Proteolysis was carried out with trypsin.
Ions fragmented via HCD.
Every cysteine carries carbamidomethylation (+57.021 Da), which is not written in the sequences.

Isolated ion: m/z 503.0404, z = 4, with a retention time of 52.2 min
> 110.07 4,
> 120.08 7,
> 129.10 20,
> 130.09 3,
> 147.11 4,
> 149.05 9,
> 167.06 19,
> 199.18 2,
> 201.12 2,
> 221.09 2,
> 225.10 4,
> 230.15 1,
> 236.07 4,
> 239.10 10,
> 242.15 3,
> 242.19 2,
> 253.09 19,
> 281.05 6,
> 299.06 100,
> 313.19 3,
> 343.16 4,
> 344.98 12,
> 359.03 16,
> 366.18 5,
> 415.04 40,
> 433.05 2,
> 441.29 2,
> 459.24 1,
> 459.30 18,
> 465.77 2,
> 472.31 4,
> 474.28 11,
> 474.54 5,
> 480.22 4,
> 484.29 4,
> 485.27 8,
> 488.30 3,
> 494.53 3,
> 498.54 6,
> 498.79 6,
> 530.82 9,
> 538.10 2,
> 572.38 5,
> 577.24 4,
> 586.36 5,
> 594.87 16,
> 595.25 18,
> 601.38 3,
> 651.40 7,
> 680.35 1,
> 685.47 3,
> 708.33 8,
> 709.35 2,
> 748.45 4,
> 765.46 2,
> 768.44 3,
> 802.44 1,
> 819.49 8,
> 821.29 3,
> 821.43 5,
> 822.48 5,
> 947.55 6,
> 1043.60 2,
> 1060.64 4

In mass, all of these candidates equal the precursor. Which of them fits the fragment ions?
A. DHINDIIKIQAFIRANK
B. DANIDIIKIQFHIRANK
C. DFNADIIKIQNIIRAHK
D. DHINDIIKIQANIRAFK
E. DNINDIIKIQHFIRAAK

Choose A, DHINDIIKIQAFIRANK. Matched b and y ion counts: 21 for A, 5 for B, 3 for C, 19 for D and 3 for E.

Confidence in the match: 99%
Ion assignments: immonium H at 110.07, immonium F at 120.08, y1-H2O at 129.10, y1-NH3 at 130.09, y1 at 147.11, a2 at 225.10, b2 at 253.09, internal-IQA at 313.19, internal-IND at 343.16, b3 at 366.18, internal-KIQA at 441.29, y8-NH3(2+) at 465.77, y12(3+) at 472.31, y8(2+) at 474.28, b4 at 480.22, y4 at 488.30, parent-H2O(4+) at 498.54, parent-NH3(4+) at 498.79, y9(2+) at 530.82, b5-H2O at 577.24, y15(3+) at 586.36, y10(2+) at 594.87, b5 at 595.25, y5 at 601.38, y11(2+) at 651.40, b6 at 708.33, y6 at 748.45, y13(2+) at 765.46, y7 at 819.49, b7 at 821.43, y14(2+) at 822.48, y8 at 947.55, y9-NH3 at 1043.60, y9 at 1060.64